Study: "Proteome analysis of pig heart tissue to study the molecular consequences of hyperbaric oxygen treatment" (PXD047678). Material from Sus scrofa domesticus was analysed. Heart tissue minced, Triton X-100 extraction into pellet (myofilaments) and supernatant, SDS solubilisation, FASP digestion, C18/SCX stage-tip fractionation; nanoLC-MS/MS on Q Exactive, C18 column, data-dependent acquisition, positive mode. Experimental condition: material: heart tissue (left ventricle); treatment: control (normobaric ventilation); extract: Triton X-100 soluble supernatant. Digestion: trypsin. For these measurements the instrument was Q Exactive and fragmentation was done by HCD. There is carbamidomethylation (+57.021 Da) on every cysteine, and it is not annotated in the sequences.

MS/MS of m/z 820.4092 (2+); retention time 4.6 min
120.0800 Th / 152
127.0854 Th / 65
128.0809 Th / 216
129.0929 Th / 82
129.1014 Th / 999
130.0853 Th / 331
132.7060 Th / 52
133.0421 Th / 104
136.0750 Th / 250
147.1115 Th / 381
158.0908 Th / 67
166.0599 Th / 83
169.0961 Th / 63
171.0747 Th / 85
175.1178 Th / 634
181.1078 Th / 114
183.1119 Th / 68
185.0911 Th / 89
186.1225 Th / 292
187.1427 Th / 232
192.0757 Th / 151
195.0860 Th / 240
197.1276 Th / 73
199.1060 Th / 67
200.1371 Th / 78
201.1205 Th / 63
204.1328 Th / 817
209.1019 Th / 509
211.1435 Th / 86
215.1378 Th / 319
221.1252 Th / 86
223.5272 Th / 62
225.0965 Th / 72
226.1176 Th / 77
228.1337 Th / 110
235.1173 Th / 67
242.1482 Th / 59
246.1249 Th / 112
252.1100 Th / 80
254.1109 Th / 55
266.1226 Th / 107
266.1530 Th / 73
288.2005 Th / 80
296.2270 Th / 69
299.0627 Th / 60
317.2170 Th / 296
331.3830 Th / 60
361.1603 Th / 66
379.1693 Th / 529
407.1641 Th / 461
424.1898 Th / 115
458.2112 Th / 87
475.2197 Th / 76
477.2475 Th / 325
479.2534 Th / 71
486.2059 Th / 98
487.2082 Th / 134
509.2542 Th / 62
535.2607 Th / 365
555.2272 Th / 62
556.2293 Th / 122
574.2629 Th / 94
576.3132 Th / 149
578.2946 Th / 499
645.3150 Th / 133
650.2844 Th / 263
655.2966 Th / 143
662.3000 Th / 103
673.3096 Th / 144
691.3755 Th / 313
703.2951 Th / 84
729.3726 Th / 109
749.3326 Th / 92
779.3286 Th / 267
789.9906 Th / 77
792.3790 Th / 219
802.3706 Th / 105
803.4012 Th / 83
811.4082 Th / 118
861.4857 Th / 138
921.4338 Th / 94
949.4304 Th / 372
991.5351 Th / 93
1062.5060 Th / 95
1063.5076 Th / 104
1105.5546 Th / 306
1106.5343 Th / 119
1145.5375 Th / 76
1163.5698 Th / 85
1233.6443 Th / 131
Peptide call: (-17.03)-QASHKDEGILTCIGK
Confidence in the match: firm, 99%
Chemical formula: C69H114N20O24S
Mass error: +0.2 ppm
Backbone bonds with an ion: 11 of 14
Observed mass: 1638.804 Da
Order not fixed by the main ion series: Q1-A2, S3-H4, G8-I9
Fragment ions:
- 129.1014: y1-18
- 204.1328: y2
- 379.1693: a4
- 578.2946: y5
- 407.1641: b4
- 147.1115: y1
- 949.4304: b9
- 535.2607: b5
- 130.0853: y1-17
- 477.2475: y4
- 691.3755: y6
- 1105.5546: y10
- 317.2170: y3
- 186.1225: y2-18
- 779.3286: b7
- 650.2844: b6
- 861.4857: y8
- 1233.6443: y11
- 811.4082: p-18(2+)
- 729.3726: y13(2+)
- 1063.5076: b10 13C
- 133.0421: imm C(cam)
- 662.3000: b12(2+)
- 1062.5060: b10
- 921.4338: a9
- 1163.5698: b11
- 475.2197: b9(2+)
- 1145.5375: b11-18